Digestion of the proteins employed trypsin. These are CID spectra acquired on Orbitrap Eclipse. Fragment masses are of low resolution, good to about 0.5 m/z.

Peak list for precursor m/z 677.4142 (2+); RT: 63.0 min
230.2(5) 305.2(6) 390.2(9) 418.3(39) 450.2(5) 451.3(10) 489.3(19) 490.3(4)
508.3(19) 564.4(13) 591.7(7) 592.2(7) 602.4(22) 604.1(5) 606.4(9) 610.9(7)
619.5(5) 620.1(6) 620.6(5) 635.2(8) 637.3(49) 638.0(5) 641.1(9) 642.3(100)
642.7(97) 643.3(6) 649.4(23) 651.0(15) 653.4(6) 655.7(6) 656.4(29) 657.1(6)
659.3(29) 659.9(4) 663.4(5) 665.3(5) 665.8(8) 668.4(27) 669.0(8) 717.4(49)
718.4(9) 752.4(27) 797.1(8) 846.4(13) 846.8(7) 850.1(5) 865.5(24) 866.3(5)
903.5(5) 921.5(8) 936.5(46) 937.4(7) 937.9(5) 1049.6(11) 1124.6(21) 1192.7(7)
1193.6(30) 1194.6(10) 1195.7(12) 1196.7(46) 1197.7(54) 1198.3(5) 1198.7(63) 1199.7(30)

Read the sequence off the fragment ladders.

The uncharged mass of the precursor at m/z 677.4142 (2+) is 1352.814 Da.

The y-ion series, read from the C-terminus, with a start of 19.018 (water plus a proton):
y1 451.3: +432.3 = K(+304.21)
y2 508.3: +57.0 = G
y3 637.3: +129.0 = E
y4 752.4: +115.1 = D
y5 865.5: +113.1 = L/I
y6 936.5: +71.0 = A
What remains between the final y ion and the whole peptide (MH+)? 417.3 = L/I with the terminal +304.21

b-ion series, N-terminus onward, starting at 1.007 (a proton):
b1 418.3: +417.3 = L/I with the terminal +304.21
b2 489.3: +71.0 = A
b3 602.4: +113.1 = L/I
b4 717.4: +115.0 = D
b5 846.4: +129.0 = E
b6 903.5: +57.1 = G
From the final b ion to the full peptide (MH+, water subtracted): 432.3 = K(+304.21)

The peptide in the match is [TMTpro]-LAIDEGK[TMTpro], at 1352.816 Da by calculation. The steps do not tell L from I, so the letters chosen there are not shown by the ladders.

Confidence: near certain, 99%
Peak annotations: 390.2 -> a1+ | 418.3 -> b1+ | 451.3 -> y1+ | 489.3 -> b2+ | 508.3 -> y2+ | 602.4 -> b3+ | 637.3 -> y3+ | 668.4 -> precursor-H2O++ | 717.4 -> b4+ | 718.4 -> b4+ M+1 | 752.4 -> y4+ | 846.4 -> b5+ | 865.5 -> y5+ | 866.3 -> y5+ M+1 | 903.5 -> b6+ | 936.5 -> y6+ | 937.4 -> y6+ M+1